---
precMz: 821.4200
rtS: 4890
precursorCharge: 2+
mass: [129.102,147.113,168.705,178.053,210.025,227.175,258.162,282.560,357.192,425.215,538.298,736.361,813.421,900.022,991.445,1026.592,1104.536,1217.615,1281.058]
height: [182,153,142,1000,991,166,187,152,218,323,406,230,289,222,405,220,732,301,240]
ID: STVHLIDLNNMEQK [strong, 90%]
Mods: none
Calculated mass: 1640.8192 Da
Explained intensity: 38%
Backbone bonds with an ion: 4 of 13
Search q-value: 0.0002
From protein: tRNA (guanine-N(7)-)-methyltransferase non-catalytic subunit (wdr-4, Q23232)
Protein positions: 306-319
Protein's organism: Caenorhabditis elegans
Residues the ladder does not order: S1-H4, D7-Q13
Explained peaks:
  147.113 y1
  991.445 y8
  1104.536 y9
  1217.615 y10
  425.215 b4
  538.298 b5
  129.102 y1-H2O

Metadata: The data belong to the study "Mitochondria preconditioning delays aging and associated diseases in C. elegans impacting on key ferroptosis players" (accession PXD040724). Sample: Caenorhabditis elegans. Conditions of this sample: material: whole worms; extract: tryptic digest of worm lysate. Proteins were subjected to digestion with trypsin. The mass spectrometer used for acquisition was Q Exactive.